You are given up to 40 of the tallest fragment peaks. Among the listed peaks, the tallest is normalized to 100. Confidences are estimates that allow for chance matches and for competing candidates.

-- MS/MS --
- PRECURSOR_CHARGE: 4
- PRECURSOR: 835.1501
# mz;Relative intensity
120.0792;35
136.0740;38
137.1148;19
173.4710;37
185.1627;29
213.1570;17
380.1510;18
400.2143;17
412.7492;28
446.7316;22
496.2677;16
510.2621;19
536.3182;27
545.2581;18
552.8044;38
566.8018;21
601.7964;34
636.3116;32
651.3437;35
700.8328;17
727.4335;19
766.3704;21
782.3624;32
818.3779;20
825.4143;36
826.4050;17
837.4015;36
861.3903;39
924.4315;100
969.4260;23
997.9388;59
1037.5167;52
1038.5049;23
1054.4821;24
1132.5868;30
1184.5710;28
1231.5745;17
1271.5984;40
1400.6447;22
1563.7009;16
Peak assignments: y9 = 924.4315; y19^2+ = 997.9388; y10 = 1037.5167; y12 = 1271.5984; y16^2+ = 861.3903; imm Y = 136.0740; b7-H3PO4 = 825.4143; y8 = 837.4015; y6 = 651.3437; imm F = 120.0792; y12^2+ = 636.3116; y14^2+ = 782.3624; b10-H3PO4 = 1132.5868; a2 = 185.1627; y11 = 1184.5710; y5 = 536.3182; y20^2+ = 1054.4821; y10 isotope = 1038.5049; b17^2+ = 969.4260; b12 = 1400.6447; b10-H3PO4^2+ = 566.8018; y7 = 766.3704; b9-H3PO4^2+ = 510.2621; b3 = 380.1510; b7-H3PO4 isotope = 826.4050; y4 = 400.2143; b2 = 213.1570; b12^2+ = 700.8328; y14 = 1563.7009
Candidate: VLS[+79.9663]PLR[+10.0083]S[+79.9663]PPLIGSESAYESFLSADDK[+8.0142]ASGR[+10.0083], probability 99%
Monoisotopic mass: 3336.5675 Da
Precursor mass error: +1.1 ppm
Bonds covered: 17 of 29
Protein match: Microtubule-associated protein 1B (MAP1B, P46821)
Organism: Homo sapiens
Precursor neutral mass: 3336.571 Da
Stretches of unproven order: V1-L2, P4-L10, S13-E14, S15-A16, A27-R30

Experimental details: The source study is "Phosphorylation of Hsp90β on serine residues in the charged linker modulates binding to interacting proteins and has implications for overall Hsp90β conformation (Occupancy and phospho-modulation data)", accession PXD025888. In terms of species, the sample is from Homo sapiens. MS/MS acquired on Orbitrap Fusion.